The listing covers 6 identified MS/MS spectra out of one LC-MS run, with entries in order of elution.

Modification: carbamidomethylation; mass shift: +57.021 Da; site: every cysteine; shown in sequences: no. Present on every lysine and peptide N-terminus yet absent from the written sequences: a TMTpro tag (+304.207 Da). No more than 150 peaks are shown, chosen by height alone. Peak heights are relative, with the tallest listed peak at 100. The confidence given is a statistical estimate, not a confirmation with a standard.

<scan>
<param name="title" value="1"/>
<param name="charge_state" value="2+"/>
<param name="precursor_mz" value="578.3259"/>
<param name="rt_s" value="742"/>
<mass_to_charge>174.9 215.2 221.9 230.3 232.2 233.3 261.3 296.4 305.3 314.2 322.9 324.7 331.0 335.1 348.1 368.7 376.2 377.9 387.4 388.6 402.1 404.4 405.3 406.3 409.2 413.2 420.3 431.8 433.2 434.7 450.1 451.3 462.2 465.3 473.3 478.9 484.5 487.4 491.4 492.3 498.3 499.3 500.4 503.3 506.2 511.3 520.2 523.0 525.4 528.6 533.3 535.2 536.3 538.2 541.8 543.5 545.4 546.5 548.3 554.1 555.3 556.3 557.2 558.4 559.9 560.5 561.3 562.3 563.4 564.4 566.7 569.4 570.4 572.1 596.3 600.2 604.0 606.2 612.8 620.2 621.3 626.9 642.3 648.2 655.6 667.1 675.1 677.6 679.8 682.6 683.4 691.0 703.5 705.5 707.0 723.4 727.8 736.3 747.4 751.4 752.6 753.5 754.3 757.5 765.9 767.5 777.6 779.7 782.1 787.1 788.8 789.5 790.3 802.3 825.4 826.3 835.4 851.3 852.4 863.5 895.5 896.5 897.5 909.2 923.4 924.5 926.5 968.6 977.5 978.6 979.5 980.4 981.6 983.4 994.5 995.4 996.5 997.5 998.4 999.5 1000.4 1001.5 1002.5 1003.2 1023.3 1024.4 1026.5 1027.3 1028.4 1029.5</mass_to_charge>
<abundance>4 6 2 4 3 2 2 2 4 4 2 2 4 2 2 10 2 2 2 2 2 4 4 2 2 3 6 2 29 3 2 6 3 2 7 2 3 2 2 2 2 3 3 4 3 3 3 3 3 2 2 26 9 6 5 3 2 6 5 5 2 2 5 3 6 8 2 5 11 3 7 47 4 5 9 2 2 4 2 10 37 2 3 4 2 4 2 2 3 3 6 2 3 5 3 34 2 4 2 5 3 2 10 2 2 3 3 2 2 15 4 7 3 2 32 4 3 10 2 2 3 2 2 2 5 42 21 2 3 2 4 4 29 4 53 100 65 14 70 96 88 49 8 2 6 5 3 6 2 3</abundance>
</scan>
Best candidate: QYSAAVGR
Certainty: 0.99
Alternatives: n/a
Explained intensity: 19%
Bond coverage: 7 of 7
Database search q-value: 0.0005
Protein: Inter alpha-trypsin inhibitor, heavy chain 4 (Itih4, A6X935)
Location: 104-111
Neutral mass: 1154.637 Da
Interpreted peaks: y5 (473.3); y7 (723.4); b1 (433.2); b2 (596.3); b3 (683.4); b4 (754.3); b5 (825.4); b6 (924.5); b7 (981.6); p-H2O++ (569.4); b5 isotope (826.3)

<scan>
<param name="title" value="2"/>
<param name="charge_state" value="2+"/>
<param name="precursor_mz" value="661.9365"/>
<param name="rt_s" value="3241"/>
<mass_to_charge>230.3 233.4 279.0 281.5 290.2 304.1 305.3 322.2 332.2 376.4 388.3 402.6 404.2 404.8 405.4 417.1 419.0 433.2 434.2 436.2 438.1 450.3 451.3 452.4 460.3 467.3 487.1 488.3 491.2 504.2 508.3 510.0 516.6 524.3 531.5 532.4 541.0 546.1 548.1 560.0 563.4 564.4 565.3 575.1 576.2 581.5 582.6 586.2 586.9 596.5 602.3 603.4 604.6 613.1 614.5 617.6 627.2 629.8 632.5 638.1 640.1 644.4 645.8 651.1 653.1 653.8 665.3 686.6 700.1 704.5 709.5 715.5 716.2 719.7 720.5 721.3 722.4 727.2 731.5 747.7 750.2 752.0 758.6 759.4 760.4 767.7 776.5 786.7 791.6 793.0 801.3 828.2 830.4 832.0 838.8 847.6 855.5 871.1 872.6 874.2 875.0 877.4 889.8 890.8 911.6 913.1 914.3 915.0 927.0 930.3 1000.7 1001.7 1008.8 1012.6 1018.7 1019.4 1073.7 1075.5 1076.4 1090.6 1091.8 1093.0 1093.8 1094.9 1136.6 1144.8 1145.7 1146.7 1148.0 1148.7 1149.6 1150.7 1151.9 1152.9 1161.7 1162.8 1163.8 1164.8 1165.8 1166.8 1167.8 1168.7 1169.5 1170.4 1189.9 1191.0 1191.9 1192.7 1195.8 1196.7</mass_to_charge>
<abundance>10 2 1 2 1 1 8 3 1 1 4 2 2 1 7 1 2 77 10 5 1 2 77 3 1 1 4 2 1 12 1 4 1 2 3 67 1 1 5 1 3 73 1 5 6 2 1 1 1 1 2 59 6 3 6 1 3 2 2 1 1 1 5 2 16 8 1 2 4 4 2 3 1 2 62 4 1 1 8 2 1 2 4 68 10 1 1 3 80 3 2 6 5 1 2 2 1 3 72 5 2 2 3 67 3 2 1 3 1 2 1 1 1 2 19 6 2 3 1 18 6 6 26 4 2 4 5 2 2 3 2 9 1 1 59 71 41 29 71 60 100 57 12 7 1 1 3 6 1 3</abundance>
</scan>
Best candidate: QVAGVIK
Certainty: 0.85
Alternatives: n/a
Explained intensity: 47%
Bond coverage: 5 of 6
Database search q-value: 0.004
Protein: Microsomal triglyceride transfer protein large subunit (Mttp, O08601)
Location: 272-278
Neutral mass: 1321.858 Da
Interpreted peaks: y1 (451.3); y2 (564.4); y4 (720.5); y5 (791.6); y6 (890.8); b1 (433.2); b2 (532.4); b3 (603.4); b5 (759.4); b6 (872.6); a2 (504.2); a5 (731.5); p-H2O++ (653.1); b1 isotope (434.2); y1 isotope (452.4); y2 isotope (565.3); b3 isotope (604.6); b5 isotope (760.4)

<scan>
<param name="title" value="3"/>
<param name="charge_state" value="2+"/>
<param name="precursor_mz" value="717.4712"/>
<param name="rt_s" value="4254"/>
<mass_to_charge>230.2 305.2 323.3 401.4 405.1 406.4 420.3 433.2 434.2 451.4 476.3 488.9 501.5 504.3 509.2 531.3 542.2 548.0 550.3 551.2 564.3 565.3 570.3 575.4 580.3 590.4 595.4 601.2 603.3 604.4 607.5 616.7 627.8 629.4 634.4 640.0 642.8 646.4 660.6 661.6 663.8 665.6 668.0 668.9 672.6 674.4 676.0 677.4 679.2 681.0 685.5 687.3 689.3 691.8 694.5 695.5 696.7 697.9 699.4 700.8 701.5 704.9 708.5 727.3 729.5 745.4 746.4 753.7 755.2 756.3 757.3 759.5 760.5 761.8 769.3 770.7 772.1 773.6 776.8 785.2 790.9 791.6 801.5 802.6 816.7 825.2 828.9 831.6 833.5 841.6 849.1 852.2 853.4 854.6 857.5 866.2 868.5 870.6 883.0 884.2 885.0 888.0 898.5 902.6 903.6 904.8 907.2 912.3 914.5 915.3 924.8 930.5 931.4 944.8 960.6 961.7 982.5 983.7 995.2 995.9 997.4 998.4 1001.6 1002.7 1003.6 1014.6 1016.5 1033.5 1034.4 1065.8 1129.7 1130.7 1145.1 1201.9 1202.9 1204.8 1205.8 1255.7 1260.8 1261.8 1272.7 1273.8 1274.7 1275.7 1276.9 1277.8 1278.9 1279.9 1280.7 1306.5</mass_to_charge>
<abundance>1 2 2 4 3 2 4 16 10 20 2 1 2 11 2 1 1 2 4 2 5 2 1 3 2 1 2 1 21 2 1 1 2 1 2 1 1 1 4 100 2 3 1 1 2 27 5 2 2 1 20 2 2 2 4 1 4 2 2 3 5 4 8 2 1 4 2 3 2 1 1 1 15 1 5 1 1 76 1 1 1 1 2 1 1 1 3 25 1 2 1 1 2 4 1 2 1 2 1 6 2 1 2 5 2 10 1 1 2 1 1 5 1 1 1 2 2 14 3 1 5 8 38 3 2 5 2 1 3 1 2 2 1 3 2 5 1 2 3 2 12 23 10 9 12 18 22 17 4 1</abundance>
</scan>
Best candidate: QAVAVPLK
Certainty: 0.99
Alternatives: n/a
Explained intensity: 47%
Bond coverage: 7 of 7
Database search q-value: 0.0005
Protein: Formimidoyltransferase-cyclodeaminase (Ftcd, Q91XD4)
Location: 446-453
Neutral mass: 1432.928 Da
Interpreted peaks: y1 (451.4); y2 (564.3); y3 (661.6); y4 (760.5); y5 (831.6); y7 (1001.6); b1 (433.2); b2 (504.3); b3 (603.3); b4 (674.4); b5 (773.6); b7 (983.7); a3 (575.4); p-H2O++ (708.5); y2 isotope (565.3); b3 isotope (604.4); y7 isotope (1002.7)

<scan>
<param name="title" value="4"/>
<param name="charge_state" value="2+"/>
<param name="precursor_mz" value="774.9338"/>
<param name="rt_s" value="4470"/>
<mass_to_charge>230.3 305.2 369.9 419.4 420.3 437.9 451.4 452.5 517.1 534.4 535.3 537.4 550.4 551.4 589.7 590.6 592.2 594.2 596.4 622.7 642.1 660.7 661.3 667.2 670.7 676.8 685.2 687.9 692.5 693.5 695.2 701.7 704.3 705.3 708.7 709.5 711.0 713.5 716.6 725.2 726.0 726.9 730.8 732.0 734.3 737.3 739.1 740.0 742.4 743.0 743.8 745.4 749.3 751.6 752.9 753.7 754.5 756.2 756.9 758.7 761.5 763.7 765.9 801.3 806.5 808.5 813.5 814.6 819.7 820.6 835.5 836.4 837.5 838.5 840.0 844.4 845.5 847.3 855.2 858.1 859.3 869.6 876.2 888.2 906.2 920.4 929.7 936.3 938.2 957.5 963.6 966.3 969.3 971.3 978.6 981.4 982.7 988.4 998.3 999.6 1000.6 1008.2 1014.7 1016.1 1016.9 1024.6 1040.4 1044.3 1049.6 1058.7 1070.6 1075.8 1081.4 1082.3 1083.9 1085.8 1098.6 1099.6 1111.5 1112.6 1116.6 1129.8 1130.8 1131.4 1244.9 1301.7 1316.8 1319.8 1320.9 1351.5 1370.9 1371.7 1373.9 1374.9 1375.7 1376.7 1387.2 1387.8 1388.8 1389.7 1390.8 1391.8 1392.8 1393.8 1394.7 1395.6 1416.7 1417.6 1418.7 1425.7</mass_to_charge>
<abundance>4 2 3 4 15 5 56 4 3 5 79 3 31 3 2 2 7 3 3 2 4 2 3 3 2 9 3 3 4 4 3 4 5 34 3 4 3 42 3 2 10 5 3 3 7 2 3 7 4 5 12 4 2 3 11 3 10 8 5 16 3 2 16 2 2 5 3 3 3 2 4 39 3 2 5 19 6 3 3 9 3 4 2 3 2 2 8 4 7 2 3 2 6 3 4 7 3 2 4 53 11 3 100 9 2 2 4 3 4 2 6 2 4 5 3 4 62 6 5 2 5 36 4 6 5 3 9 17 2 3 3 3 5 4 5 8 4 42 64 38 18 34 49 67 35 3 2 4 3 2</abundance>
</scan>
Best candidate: DDGLMYVK
Certainty: 0.99
Alternatives: n/a
Explained intensity: 42%
Bond coverage: 7 of 7
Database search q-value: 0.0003
Protein: Arylacetamide deacetylase (Aadac, Q99PG0)
Location: 346-353
Neutral mass: 1547.853 Da
Interpreted peaks: y1 (451.4); y2 (550.4); y3 (713.5); y4 (844.4); y6 (1014.7); y7 (1129.8); b1 (420.3); b2 (535.3); b3 (592.2); b4 (705.3); b5 (836.4); b6 (999.6); b7 (1098.6); p-H2O++ (765.9); y1 isotope (452.5); y2 isotope (551.4); b5 isotope (837.5); y4 isotope (845.5); b6 isotope (1000.6); b7 isotope (1099.6); y7 isotope (1130.8)

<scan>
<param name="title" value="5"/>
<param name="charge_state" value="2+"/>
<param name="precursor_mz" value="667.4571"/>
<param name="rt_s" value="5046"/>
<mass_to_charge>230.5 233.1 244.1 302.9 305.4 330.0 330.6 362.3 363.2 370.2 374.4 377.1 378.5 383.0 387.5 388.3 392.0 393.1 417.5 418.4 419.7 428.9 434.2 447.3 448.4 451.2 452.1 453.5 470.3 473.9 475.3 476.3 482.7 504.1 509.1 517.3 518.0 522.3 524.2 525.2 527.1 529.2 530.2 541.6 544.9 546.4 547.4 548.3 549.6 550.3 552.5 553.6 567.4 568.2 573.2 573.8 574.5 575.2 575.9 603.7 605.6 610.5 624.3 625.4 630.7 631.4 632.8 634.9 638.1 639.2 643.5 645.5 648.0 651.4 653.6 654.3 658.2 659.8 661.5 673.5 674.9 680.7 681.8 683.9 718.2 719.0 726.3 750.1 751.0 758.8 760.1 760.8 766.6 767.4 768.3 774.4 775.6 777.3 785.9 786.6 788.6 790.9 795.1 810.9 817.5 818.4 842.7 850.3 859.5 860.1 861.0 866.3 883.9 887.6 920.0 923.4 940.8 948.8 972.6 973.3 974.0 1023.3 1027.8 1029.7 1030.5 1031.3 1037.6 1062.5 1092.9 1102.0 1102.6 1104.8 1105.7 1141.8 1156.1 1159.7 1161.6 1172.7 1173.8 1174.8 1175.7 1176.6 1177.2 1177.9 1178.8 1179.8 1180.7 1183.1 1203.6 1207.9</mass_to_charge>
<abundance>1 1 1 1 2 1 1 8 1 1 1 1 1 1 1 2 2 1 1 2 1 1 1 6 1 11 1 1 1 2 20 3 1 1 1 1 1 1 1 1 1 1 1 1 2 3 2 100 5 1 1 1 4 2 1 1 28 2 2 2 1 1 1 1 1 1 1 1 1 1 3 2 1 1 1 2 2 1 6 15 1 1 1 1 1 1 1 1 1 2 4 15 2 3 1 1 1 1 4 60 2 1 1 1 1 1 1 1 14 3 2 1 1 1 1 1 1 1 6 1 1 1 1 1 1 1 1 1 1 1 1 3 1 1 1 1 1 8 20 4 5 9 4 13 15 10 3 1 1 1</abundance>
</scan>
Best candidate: GIVVIPK
Certainty: 0.98
Alternatives: n/a
Explained intensity: 59%
Bond coverage: 6 of 6
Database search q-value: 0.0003
Neutral mass: 1332.900 Da
Interpreted peaks: y1 (451.2); y2 (548.3); y3 (661.5); y4 (760.8); y5 (859.5); y6 (972.6); b1 (362.3); b2 (475.3); b3 (574.5); b4 (673.5); b5 (786.6); y3-H2O (643.5); a2 (447.3); a3 (546.4); a4 (645.5); b1 isotope (363.2); y1 isotope (452.1); b2 isotope (476.3)

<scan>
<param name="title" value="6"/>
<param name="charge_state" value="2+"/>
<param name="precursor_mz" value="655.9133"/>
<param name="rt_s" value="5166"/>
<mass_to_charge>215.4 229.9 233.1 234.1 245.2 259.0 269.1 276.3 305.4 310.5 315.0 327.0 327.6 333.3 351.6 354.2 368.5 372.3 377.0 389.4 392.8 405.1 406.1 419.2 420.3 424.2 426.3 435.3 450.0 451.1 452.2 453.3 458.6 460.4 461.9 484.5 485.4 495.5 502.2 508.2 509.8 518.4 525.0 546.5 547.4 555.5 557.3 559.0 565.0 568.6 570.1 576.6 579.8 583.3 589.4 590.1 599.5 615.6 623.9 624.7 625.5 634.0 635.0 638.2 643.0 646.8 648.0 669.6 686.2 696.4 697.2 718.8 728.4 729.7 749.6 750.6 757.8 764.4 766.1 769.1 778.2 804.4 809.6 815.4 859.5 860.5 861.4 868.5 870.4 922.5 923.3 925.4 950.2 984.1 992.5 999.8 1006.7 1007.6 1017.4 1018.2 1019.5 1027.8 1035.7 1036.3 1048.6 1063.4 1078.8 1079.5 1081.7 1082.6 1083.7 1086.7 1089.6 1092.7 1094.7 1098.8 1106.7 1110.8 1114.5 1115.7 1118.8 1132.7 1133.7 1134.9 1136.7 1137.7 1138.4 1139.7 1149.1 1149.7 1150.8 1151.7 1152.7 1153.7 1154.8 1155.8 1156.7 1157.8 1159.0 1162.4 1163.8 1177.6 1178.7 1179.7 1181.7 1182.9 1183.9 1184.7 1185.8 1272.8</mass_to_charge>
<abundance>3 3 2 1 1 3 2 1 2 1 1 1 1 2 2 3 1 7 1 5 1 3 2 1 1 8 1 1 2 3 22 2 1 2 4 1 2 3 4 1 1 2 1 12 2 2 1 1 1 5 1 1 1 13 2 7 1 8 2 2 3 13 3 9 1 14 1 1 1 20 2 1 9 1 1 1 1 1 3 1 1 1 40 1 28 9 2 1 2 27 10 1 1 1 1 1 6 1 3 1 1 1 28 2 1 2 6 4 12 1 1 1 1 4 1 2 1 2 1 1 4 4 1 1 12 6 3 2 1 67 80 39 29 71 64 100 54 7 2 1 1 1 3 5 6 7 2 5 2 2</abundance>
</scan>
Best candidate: FMILLLTR
Certainty: 0.99
Alternatives: n/a
Explained intensity: 26%
Bond coverage: 7 of 7
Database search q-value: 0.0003
Protein: GTPase IMAP family member 4 (Gimap4, Q99JY3)
Location: 148-155
Neutral mass: 1309.812 Da
Interpreted peaks: y3 (389.4); y4 (502.2); y5 (615.6); y6 (728.4); y7 (859.5); b1 (452.2); b2 (583.3); b3 (696.4); b4 (809.6); b5 (922.5); b6 (1035.7); b7 (1136.7); y2-NH3 (259.0); y4-NH3 (485.4); a1 (424.2); p-H2O++ (646.8); b1 isotope (453.3); b3 isotope (697.2); y7 isotope (860.5); b5 isotope (923.3); b7 isotope (1137.7)

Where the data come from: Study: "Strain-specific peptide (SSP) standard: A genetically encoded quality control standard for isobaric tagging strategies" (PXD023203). The sample was prepared from Mus musculus. Mouse liver proteins digested with trypsin, peptides labelled with TMTpro 16-plex, pooled 1:1 across channels, C18 SPE; Orbitrap Eclipse LC-MS with hrMS2, SPS-MS3 or RTS-MS3 acquisition, with or without FAIMS. Sample details: material: liver; mixed channels: liver from 8 mouse strains (129S1/SvImJ, A/J, C57BL/6J, CAST/EiJ, NOD/ShiLtJ, NZO/HlLtJ, PWK/PhJ, WSB/EiJ). Protein cleavage by trypsin. The spectra come from Orbitrap Eclipse, and fragmentation was by CID. Fragments were measured at unit resolution, so match them within 0.5 m/z.